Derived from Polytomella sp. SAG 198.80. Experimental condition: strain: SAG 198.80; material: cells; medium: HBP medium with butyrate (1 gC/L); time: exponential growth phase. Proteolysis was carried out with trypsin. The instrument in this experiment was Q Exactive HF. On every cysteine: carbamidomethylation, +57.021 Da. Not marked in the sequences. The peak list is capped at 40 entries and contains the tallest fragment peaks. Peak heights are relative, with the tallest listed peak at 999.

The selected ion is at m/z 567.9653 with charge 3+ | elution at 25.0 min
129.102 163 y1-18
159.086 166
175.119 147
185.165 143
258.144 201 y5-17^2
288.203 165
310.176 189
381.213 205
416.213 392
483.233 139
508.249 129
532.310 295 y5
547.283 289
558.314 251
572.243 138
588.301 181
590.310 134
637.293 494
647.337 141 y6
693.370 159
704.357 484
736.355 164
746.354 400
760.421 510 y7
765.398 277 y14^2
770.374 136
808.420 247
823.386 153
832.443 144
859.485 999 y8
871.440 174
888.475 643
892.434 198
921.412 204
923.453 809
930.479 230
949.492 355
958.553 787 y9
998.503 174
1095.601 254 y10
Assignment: ATGETFHVVLDTQGVK (0.90)
PTMs: none | Chemical formula: C75H120N20O25 | Bonds covered: 7 of 15 | From protein: ferredoxin--NADP(+) reductase (PPAR00522_LOCUS18055, A0A7S0YNY5) | Observed mass: 1700.874 Da | Order not shown by the fragments: A1-T2, G3-F6, T12-K16